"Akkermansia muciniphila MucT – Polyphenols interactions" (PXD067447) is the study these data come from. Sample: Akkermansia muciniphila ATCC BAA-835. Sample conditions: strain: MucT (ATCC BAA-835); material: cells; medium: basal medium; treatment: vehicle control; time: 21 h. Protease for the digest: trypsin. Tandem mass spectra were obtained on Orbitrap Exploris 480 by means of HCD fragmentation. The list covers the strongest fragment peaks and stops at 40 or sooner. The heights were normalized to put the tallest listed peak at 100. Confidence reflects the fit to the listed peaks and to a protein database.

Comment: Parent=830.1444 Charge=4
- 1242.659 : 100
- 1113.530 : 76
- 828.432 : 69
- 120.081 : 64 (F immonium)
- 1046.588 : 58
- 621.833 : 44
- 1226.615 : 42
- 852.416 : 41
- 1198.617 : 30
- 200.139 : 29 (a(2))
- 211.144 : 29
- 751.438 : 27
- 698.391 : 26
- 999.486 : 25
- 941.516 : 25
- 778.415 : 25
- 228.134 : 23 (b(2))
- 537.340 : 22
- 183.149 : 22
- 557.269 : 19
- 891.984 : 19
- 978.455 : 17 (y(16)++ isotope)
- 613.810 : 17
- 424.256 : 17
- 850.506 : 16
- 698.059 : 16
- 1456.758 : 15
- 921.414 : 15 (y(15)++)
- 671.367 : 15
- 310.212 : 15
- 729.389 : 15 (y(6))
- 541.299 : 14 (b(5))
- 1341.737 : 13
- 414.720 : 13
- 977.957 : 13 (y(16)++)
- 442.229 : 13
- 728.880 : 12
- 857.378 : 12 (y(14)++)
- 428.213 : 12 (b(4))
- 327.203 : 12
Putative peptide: NLAEIMFGTSDALIQVDMSEYMEKHTTSR
Confidence: more likely than not, 75%
Other contenders: NLAEIM[Oxidation]FGTADALIQVDMSEYMEKHTTSR (less likely, 15%)
Further peaks fit a co-eluting peptide: FIRFCNAFNIPLVNLVDVPGFLPGKNQER, charge 4, m/z 830.20; its peaks: 828.432 is y(7) | 852.416 is b(7) | 941.516 is y(8) | 999.486 is b(8) | 1113.530 is b(9) | 1226.615 is b(10) | 1242.659 is y(11) | 1456.758 is y(13)